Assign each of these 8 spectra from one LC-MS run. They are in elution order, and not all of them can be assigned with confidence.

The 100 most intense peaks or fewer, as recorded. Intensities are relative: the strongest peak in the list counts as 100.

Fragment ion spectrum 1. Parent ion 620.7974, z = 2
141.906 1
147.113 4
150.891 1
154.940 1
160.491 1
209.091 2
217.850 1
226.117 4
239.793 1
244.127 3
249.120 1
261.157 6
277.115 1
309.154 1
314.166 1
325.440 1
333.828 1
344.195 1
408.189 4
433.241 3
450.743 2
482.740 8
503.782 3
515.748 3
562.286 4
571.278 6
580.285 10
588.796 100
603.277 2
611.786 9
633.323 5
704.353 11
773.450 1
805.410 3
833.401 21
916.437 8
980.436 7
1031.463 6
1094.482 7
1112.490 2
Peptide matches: no reliable match
Observed mass: 1239.580 Da

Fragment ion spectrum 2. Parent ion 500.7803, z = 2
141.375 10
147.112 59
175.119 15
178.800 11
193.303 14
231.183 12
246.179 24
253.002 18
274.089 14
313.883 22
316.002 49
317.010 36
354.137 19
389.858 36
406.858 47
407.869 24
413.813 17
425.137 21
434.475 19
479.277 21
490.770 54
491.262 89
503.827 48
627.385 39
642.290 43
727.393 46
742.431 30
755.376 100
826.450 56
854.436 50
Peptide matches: no reliable match
Observed mass: 999.546 Da

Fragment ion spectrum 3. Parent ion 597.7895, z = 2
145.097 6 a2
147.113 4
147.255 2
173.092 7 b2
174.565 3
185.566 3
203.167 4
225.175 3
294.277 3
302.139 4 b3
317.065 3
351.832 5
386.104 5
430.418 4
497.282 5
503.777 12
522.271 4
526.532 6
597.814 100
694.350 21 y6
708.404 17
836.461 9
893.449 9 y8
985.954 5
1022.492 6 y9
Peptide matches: {"TAEAQGAYEVR": "55%"}
Observed mass: 1193.564 Da

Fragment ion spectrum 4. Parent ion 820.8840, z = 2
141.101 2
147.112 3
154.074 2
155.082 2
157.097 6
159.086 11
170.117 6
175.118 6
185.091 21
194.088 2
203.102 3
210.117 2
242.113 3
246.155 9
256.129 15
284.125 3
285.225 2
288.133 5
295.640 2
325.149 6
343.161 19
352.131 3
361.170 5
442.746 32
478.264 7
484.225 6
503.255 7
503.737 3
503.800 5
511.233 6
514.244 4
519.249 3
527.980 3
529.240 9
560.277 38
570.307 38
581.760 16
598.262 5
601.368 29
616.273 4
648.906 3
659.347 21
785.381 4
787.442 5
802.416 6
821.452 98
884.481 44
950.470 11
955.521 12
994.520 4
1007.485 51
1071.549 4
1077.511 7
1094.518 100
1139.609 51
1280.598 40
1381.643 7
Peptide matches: unknown
Observed mass: 1639.753 Da

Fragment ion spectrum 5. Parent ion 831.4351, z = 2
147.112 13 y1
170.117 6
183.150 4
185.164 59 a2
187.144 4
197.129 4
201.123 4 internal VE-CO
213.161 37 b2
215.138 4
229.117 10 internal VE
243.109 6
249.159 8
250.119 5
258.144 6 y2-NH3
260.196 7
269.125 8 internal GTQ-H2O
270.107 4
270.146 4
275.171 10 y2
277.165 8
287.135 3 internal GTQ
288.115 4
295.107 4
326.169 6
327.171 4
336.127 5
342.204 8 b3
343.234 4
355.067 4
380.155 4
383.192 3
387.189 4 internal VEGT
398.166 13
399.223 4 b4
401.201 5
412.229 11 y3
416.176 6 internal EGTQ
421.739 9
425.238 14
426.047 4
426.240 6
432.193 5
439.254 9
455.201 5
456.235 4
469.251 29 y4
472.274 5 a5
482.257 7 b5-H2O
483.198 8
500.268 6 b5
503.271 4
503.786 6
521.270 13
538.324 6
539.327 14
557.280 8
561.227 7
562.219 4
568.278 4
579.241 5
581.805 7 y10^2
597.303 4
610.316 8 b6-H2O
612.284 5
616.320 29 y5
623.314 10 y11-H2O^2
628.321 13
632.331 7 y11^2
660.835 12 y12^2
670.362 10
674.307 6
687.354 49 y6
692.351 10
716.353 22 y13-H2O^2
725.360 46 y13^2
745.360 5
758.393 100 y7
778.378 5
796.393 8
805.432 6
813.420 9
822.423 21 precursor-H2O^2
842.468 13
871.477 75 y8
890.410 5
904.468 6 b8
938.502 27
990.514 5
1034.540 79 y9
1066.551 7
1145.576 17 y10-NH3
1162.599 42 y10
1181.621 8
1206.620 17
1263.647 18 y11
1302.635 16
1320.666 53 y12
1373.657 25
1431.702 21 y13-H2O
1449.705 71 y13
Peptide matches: {"LVEGTQYIAAFGHQK": "99%"}
PTMs: none
Elemental formula: C76H116N20O22
Monoisotopic mass: 1660.8573 Da
Explained intensity: 67%
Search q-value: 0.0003
Observed mass: 1660.856 Da

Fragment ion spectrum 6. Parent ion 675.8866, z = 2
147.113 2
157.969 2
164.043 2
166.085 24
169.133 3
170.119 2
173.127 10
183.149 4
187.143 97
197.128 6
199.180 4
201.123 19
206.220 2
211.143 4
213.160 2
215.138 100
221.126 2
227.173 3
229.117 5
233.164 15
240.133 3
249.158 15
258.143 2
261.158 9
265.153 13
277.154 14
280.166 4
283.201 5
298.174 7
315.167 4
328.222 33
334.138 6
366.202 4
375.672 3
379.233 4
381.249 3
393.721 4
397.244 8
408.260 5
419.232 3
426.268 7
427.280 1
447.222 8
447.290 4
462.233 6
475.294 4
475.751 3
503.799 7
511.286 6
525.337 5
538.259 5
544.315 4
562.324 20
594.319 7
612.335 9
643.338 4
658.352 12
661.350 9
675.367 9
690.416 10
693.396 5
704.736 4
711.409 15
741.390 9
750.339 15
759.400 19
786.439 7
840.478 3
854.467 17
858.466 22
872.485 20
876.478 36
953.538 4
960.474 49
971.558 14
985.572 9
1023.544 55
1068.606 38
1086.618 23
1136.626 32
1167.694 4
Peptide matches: no reliable match
Observed mass: 1349.759 Da

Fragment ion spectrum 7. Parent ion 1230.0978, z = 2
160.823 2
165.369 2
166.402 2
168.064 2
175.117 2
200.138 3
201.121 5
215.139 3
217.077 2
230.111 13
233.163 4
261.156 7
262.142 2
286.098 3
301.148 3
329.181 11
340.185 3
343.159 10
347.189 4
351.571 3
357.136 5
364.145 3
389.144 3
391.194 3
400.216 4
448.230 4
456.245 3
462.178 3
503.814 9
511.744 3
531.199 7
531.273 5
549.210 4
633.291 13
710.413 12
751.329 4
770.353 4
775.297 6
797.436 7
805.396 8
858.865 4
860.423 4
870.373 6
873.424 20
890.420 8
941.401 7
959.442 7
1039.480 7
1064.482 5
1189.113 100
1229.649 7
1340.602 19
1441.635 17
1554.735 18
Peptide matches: unidentified
Observed mass: 2458.181 Da

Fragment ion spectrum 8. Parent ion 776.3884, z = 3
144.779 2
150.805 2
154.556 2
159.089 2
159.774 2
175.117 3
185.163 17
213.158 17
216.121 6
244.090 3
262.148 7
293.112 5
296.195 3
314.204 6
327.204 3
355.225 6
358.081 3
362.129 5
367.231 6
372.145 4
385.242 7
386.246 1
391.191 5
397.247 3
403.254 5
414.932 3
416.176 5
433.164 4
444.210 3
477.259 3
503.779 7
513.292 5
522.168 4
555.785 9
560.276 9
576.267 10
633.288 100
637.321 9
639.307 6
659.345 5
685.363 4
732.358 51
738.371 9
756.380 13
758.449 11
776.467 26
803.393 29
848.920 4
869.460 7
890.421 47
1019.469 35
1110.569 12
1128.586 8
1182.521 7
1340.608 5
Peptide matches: none found
Observed mass: 2326.143 Da

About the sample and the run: Sampled organism(s): Arabidopsis thaliana. The study maps nitrogen-dependent interactomes of the SnRK1 and TOR kinase complexes in Arabidopsis PSB-D cell suspension cultures. Bait fusions were analysed by GSrhino affinity purification or TurboID proximity labeling, in triplicate, under 48 h nitrogen starvation or after 1 mM KNO3 repletion (15 min or 1 h), with wild-type or GFP-TurboID negative controls. The enzyme used for digestion was trypsin. Spectrometer: Q Exactive.